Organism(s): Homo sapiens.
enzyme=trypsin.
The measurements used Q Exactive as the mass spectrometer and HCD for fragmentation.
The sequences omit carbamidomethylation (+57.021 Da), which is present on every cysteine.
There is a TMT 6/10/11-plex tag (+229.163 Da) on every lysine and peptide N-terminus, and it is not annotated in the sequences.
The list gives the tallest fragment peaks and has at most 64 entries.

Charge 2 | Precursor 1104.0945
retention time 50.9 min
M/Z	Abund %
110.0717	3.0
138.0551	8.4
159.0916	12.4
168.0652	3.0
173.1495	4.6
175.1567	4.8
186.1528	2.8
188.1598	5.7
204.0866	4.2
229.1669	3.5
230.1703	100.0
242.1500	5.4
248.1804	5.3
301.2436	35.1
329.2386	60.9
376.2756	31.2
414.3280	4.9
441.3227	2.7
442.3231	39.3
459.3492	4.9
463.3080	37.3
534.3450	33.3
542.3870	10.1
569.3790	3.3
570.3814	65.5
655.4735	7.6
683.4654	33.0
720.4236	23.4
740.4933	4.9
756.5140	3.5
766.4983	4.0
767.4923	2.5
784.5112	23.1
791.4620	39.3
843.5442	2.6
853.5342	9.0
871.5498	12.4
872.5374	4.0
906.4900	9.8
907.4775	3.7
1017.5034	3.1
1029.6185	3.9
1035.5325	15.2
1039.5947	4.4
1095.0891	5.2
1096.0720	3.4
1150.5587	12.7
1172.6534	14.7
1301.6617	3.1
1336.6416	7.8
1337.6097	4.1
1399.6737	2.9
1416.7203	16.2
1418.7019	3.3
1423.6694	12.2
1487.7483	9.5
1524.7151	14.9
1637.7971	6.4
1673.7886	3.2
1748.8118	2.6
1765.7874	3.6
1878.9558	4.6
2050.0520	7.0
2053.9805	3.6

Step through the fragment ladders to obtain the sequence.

Precursor record: m/z 1104.0945 | charge 2+ | neutral mass 2206.174 Da.

y series, reading in from the C-terminus, initial value water plus a proton (19.018):
y1 376.2756: +357.2578 = K(+229.16)
y2 463.3080: +87.0324 = S
y3 534.3450: +71.0370 = A
y4 720.4236: +186.0786 = W
y5 791.4620: +71.0384 = A
y6 906.4900: +115.0280 = D
y7 1035.5325: +129.0425 = E
y8 1150.5587: +115.0262 = D
y9 1336.6416: +186.0829 = W
y10 1423.6694: +87.0278 = S
y11 1524.7151: +101.0457 = T
y12 1637.7971: +113.0820 = L/I
y14 1878.9558: +241.1587 = maybe L/I + Q; order not shown
Interval from the last y ion to the full peptide (MH+): 328.23 = V with the terminal +229.16

The b ions, taken from the N-terminus, build up from a proton (1.007):
b1 329.2386: +328.2313 = V with the terminal +229.16
b2 442.3231: +113.0845 = L/I
b3 570.3814: +128.0583 = Q
b4 683.4654: +113.0840 = L/I
b5 784.5112: +101.0458 = T
b6 871.5498: +87.0386 = S
b8 1172.6534: +301.1036 = maybe D + W; order not shown
b10 1416.7203: +244.0669 = maybe D + E; order not shown
b11 1487.7483: +71.0280 = A

VLQLTSWDEDAWASK matches; calculated mass 2206.168 Da. The steps do not tell L from I, so the letters chosen there are not shown by the ladders.

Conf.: 0.99
Fragment annotation:
| m/z | ion |
|---|---|
| 159.0916 | imm(W) |
| 230.1703 | whole tag |
| 242.1500 | int. LQ |
| 301.2436 | a1+ |
| 329.2386 | b1+ |
| 376.2756 | y1+ |
| 414.3280 | a2+ |
| 442.3231 | b2+ |
| 463.3080 | y2+ |
| 534.3450 | y3+ |
| 542.3870 | a3+ |
| 570.3814 | b3+ |
| 655.4735 | a4+ |
| 683.4654 | b4+ |
| 720.4236 | y4+ |
| 756.5140 | a5+ |
| 766.4983 | b5-H2O+ |
| 767.4923 | b5-NH3+ |
| 784.5112 | b5+ |
| 791.4620 | y5+ |
| 853.5342 | b6-H2O+ |
| 871.5498 | b6+ |
| 906.4900 | y6+ |
| 1035.5325 | y7+ |
| 1095.0891 | p-H2O++ |
| 1150.5587 | y8+ |
| 1172.6534 | b8+ |
| 1336.6416 | y9+ |
| 1416.7203 | b10+ |
| 1423.6694 | y10+ |
| 1487.7483 | b11+ |
| 1524.7151 | y11+ |
| 1637.7971 | y12+ |
| 1878.9558 | y14+ |